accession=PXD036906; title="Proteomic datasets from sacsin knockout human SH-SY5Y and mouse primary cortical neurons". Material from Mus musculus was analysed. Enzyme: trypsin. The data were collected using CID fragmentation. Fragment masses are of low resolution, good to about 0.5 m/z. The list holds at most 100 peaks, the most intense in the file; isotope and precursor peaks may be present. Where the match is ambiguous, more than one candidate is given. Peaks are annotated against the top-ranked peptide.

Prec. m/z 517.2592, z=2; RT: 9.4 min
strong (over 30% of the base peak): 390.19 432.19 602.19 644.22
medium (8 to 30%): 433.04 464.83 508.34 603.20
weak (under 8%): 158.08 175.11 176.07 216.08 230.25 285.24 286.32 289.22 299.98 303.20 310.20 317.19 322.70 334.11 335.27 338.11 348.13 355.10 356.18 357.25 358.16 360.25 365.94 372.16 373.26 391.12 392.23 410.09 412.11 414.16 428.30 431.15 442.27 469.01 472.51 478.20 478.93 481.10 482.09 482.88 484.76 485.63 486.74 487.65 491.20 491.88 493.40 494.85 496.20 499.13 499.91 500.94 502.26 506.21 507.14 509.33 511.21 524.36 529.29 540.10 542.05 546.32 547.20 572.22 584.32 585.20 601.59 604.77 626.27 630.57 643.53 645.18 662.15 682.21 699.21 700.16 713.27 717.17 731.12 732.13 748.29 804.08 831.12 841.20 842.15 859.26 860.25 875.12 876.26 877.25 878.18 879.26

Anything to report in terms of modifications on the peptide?
Yes, this peptide carries a TMT 6/10/11-plex tag on the N-terminus.

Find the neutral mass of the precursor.
1032.504 Da, from (m/z − 1.00728) × 2.

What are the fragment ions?
ion	m/z
y3 +SQR	390.19
y5 +PD	602.19
b2 +(tmt)-SD	432.19
b4 +PD	644.22
b6 +SQ	859.26
prec-H2O^2	508.34
y3 13C	391.12
b2 13C	433.04
y5 13C	603.20
b4 13C	645.18
b6 13C	860.25

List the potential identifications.
(tmt)-SDPDSQR
Assignment confidence: 0.98

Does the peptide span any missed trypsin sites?
There are none.